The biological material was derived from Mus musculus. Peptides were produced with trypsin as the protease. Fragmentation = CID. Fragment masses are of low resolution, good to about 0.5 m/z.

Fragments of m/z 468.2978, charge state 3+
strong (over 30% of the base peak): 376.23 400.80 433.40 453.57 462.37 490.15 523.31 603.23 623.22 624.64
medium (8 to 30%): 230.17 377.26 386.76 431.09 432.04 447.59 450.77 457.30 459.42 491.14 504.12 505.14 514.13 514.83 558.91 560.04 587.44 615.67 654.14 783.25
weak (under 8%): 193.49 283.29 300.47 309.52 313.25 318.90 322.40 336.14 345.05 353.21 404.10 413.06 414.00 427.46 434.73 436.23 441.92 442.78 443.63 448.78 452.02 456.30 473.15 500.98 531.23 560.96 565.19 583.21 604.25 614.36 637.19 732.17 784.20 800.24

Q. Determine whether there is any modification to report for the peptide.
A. Yes. The peptide carries the following: a TMT 6/10/11-plex tag on the N-terminus and a TMT 6/10/11-plex tag on K8.

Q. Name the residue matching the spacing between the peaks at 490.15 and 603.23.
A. Between the peaks lies a gap of 113.08, matching leucine or isoleucine (L/I), for which the residue mass is 113.08.

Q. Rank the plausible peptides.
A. [TMT6plex]-RITAELNK[TMT6plex], probability 0.99

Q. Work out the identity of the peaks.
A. b4++ = 336.14; y1+ = 376.23; b5++ = 400.80; b6++ = 457.30; precursor-H2O+++ = 462.37; y2+ = 490.15; y2+ 13C = 491.14; b7++ = 514.13; y3+ = 603.23; y3+ 13C = 604.25

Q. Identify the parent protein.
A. Microtubule cross-linking factor 3 (Mtcl3, Q6NZL0), residues 670 to 677.

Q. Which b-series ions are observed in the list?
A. b4, b5, b6 and b7.

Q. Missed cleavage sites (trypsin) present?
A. The sequence shows 1: after R1.

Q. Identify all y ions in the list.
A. y1, y2 and y3.